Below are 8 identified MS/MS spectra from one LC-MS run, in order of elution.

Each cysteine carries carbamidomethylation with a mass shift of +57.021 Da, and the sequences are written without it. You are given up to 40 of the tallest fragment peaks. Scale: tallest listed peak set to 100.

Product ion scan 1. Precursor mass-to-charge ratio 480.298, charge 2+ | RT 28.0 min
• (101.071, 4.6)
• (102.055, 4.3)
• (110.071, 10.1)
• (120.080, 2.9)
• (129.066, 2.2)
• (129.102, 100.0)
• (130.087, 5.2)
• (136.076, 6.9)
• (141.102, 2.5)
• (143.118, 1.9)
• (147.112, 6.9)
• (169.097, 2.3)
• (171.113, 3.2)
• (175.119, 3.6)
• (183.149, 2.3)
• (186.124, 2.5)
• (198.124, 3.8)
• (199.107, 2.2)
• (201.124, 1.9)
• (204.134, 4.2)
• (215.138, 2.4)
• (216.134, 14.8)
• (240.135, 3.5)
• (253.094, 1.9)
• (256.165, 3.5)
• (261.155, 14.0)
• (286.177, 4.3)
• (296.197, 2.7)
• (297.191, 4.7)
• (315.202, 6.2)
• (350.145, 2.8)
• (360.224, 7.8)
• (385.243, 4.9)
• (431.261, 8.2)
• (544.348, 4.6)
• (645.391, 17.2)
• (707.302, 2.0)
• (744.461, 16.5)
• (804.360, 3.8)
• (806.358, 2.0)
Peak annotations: 129.102 y1-H2O, 130.087 y1-NH3, 147.112 y1, 186.124 y2-H2O, 198.124 b2-H2O, 199.107 b2-NH3, 204.134 y2, 216.134 b2, 256.165 b5-H2O++, 261.155 y3, 286.177 int TIA, 297.191 b3-H2O, 315.202 b3, 360.224 y4, 385.243 int VTIA, 431.261 y5, 544.348 y6, 645.391 y7, 744.461 y8
Peptide call: SKVTIAVGGK
Probability: 99%

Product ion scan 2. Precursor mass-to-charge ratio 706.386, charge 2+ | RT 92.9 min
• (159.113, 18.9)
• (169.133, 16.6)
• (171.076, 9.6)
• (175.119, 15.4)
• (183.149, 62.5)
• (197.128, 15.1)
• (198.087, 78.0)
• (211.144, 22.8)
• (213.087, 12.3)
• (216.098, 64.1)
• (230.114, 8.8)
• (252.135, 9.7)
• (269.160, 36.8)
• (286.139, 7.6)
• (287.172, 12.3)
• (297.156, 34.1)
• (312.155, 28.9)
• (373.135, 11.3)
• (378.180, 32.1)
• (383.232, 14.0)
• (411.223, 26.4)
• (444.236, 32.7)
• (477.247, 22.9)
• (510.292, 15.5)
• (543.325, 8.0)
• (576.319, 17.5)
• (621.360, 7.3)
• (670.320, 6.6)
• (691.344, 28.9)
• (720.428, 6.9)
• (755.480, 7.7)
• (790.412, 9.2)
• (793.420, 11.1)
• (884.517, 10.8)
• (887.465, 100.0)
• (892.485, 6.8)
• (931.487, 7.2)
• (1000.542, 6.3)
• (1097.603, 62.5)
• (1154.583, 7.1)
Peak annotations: 169.133 int VP-CO, 183.149 int PI-CO, 197.128 int VP, 198.087 b3-H2O, 211.144 int PI, 216.098 b3, 297.156 b4-H2O, 312.155 int PVD, 378.180 y3, 411.223 int PVDV, 444.236 y8++, 477.247 y4, 510.292 int PVDVV, 576.319 y5, 621.360 int PIPVDV, 670.320 int PVDVVC, 691.344 y6, 790.412 y7, 887.465 y8, 1000.542 y9, 1097.603 y10
Peptide call: GASVPIPVDVVCAK
Probability: 99%

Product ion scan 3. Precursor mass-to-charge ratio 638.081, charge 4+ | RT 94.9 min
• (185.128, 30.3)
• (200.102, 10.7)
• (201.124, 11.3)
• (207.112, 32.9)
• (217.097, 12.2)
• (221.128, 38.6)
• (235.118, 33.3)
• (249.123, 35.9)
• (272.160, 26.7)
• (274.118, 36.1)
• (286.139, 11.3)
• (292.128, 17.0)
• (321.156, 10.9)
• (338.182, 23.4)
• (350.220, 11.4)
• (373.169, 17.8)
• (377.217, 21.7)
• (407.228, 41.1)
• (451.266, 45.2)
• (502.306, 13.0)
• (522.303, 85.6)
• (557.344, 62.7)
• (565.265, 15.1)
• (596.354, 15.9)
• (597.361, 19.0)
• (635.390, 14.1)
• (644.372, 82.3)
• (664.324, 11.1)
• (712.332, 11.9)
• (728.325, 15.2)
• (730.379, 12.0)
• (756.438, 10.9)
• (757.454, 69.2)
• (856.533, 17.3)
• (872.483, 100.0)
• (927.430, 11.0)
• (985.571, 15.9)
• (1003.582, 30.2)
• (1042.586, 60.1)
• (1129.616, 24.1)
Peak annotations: 221.128 a2, 249.123 b2, 321.156 y2-NH3, 338.182 y2, 350.220 int HVI, 451.266 y3, 522.303 y4, 635.390 y5, 730.379 b13++
Peptide call: TFVPHVIVTHPCAPEDNLALYR
Probability: 90%

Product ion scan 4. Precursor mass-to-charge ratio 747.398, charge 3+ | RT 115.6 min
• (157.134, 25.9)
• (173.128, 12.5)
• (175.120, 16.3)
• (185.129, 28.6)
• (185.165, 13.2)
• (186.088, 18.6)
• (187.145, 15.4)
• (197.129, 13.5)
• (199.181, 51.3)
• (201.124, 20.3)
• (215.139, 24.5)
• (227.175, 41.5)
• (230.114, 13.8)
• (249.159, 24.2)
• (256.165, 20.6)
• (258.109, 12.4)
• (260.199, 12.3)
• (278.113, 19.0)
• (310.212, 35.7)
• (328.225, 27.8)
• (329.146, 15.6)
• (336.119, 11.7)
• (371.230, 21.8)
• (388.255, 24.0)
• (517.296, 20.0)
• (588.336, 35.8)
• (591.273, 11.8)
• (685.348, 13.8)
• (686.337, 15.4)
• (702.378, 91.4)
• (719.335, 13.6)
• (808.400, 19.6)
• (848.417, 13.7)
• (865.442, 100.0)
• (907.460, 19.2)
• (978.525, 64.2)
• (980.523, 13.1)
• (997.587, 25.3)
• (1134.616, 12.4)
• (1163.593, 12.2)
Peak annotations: 186.088 int QG, 187.145 int LT-CO, 197.129 int LT-H2O, 199.181 a2, 215.139 int LT, 227.175 b2, 230.114 int TQ, 258.109 int EQ, 260.199 y2, 278.113 int YN, 310.212 b3-H2O, 328.225 b3, 329.146 int AEQ, 336.119 int YDG, 371.230 y3-NH3, 388.255 y3, 517.296 y4, 588.336 y5, 685.348 y6-NH3, 702.378 y6, 848.417 y7-NH3, 865.442 y7, 978.525 y8, 1134.616 y10, 1163.593 b11
Peptide call: ILTITQGTYDGVLYNAEQIK
Probability: 99%

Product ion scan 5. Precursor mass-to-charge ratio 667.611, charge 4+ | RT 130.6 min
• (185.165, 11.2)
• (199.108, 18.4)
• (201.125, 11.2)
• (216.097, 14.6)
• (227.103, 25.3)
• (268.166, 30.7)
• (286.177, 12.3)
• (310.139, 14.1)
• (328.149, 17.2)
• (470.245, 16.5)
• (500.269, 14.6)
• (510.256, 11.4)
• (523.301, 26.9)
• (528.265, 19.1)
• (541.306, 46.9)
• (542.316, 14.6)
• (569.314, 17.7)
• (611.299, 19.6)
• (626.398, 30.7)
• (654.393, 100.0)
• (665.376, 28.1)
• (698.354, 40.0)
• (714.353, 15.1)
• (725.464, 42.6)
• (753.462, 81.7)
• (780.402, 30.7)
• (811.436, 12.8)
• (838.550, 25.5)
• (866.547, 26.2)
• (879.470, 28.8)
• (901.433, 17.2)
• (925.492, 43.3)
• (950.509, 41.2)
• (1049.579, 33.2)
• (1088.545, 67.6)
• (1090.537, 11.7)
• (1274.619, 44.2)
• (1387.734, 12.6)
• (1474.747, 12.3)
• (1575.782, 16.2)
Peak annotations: 199.108 int PT, 201.125 int SI, 227.103 int PE, 310.139 int PET-H2O, 328.149 int PET, 470.245 y4, 523.301 b5-H2O, 528.265 int PETSL, 541.306 b5, 569.314 y5, 626.398 a6, 654.393 b6, 698.354 y6, 725.464 a7, 753.462 b7, 811.436 y7, 838.550 a8, 866.547 b8, 901.433 y15++, 925.492 y8, 1088.545 y9, 1274.619 y10, 1387.734 y11, 1474.747 y12, 1575.782 y13
Peptide call: RVPTSIVLPETSLWYNLEVSAHR
Probability: 99%
Probably co-isolated: VSVVAVDFPVFR/2 at m/z 667.88, with 286.177 b3, 665.376 y5, 780.402 y6, 879.470 y7, 950.509 y8, 1049.579 y9

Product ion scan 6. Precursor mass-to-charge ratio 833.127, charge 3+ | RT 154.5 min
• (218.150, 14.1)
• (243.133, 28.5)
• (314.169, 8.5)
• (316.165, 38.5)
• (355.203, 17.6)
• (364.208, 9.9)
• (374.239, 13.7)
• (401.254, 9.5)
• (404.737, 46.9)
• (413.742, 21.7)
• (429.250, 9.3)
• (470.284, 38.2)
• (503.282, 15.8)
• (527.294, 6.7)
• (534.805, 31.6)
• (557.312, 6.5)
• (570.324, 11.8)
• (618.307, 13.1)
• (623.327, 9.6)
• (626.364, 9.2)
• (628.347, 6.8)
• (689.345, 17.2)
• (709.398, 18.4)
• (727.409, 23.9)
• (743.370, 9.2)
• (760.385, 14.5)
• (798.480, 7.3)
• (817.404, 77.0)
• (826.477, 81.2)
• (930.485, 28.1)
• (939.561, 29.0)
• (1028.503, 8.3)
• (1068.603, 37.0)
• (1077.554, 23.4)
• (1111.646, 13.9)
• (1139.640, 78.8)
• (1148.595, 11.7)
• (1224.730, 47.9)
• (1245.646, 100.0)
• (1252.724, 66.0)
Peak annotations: 218.150 y2, 243.133 int LE, 314.169 int LEA, 316.165 int PAF, 355.203 b7-H2O++, 364.208 b7++, 374.239 y4, 404.737 b8-H2O++, 413.742 b8++, 429.250 int LPAF, 470.284 b9++, 503.282 y5, 527.294 b5, 534.805 b10++, 557.312 int PAFLGA, 570.324 b11++, 618.307 y6, 623.327 y13++, 626.364 b6, 689.345 y7, 709.398 b7-H2O, 727.409 b7, 760.385 y8, 798.480 a8, 817.404 y9, 826.477 b8, 930.485 y10, 939.561 b9, 1068.603 b10, 1077.554 y11, 1111.646 a11, 1139.640 b11, 1148.595 y12, 1224.730 a12, 1245.646 y13, 1252.724 b12
Peptide call: RLGAEVTVLEALPAFLGAADEGVAK
Probability: 99%

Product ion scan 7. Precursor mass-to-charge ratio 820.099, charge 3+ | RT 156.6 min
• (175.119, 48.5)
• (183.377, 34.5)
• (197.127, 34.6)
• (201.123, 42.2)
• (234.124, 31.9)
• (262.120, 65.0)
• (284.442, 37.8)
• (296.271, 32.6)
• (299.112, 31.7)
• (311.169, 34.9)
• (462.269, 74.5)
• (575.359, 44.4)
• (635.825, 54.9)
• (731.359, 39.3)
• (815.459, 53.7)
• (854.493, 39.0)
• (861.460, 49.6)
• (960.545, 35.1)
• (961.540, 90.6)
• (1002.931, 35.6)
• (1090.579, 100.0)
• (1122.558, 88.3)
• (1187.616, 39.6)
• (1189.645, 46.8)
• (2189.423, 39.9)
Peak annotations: 197.127 b2, 201.123 int SL, 234.124 int FN-CO, 262.120 int FN, 462.269 y4, 575.359 y5, 861.460 b8, 961.540 y9, 1090.579 y10, 1122.558 b10, 1189.645 y11
Peptide call: VPHNLNVSFNFVEGESLIMAIK
Probability: 90%

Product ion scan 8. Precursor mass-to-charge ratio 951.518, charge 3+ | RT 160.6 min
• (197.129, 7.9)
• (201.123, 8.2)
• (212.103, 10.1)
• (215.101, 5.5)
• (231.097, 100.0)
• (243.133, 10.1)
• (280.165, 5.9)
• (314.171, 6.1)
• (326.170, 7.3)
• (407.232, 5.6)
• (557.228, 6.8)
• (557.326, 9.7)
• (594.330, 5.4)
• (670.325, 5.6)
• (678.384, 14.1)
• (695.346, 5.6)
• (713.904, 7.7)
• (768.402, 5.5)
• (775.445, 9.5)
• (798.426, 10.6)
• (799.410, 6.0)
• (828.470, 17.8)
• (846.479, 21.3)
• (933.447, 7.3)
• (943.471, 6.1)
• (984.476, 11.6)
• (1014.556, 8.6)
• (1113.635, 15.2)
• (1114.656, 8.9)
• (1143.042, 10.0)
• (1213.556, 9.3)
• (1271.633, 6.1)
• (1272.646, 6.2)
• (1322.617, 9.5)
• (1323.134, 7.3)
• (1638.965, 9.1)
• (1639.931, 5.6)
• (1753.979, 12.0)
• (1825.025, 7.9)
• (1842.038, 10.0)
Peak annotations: 197.129 int PV, 215.101 int VD, 231.097 y2, 243.133 int LE, 314.171 int LEA, 326.170 y3-H2O, 557.228 y5-H2O, 557.326 b11++, 670.325 int PVECAL, 678.384 b13++, 713.904 b14++, 775.445 b7, 828.470 b8-H2O, 846.479 b8, 1014.556 b10, 1113.635 b11, 1638.965 b16, 1753.979 b17, 1825.025 b18
Peptide call: RGYLVSVAPAVLEALVDAKPVECALPD
Probability: 90%

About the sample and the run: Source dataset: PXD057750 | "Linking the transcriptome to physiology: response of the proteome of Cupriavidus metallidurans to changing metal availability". Organism: Cupriavidus metallidurans CH34. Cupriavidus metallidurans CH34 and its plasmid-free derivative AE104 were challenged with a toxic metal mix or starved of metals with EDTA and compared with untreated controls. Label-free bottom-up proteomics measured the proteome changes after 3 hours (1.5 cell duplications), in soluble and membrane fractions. Peptides were generated by digestion with trypsin. Acquired on Orbitrap Exploris 480 with HCD.